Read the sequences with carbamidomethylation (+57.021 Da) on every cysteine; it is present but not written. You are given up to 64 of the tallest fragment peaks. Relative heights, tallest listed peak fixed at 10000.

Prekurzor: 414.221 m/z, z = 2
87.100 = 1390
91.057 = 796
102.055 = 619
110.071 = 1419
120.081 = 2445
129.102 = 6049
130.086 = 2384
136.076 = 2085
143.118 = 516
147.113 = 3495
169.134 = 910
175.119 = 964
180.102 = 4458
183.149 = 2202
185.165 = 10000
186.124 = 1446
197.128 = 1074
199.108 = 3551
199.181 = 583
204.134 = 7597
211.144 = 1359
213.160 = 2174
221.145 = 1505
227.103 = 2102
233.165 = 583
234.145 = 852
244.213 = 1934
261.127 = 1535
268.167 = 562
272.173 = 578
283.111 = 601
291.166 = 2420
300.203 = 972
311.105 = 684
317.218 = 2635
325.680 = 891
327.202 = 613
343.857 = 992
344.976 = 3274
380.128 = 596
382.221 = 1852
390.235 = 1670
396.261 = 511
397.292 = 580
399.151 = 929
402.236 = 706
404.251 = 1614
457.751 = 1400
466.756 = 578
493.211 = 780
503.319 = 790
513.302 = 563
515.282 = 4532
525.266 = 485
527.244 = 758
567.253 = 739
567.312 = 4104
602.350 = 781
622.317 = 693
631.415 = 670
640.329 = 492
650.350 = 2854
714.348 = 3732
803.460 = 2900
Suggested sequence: IM[+15.9949]YSIGK
Probability: 99%
Elemental formula: C37H62N8O11S
Matched intensity: 37%
Bond coverage: 6 of 6
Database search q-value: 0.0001
Taxon: Entamoeba histolytica
Measured neutral mass: 826.427 Da
Order taken from the database: none
Identified fragments: 147.11 is y1+, 204.13 is y2+, 317.22 is y3+, 404.25 is y4+, 567.31 is y5+, 714.35 is y6+, 261.13 is b2+, 129.10 is y1-H2O+, 130.09 is y1-NH3+, 186.12 is y2-H2O+, 650.35 is y6-CH4SO+, 197.13 is b2-CH4SO+, 493.21 is b4-H2O+, 382.22 is p-CH4SO++, 136.08 is immonium Y
Likely also present: LVPEGDKLVGSK (3+, m/z 414.57): 213.16 is b2+, 234.15 is y2+, 291.17 is y3+, 390.24 is y4+, 503.32 is y5+, 631.42 is y6+, 803.46 is y8+

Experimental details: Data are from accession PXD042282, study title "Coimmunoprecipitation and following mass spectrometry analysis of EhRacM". The sample originates from Entamoeba histolytica HM-1:IMSS. Recorded for this sample: strain: HM-1:IMSS; material: trophozoites; genotype: HA-EhRacM overexpression; treatment: DSP crosslinking; medium: BIS medium; extract: anti-HA co-immunoprecipitation eluate. Digestion of the proteins employed trypsin. Data acquired on Orbitrap Fusion Lumos.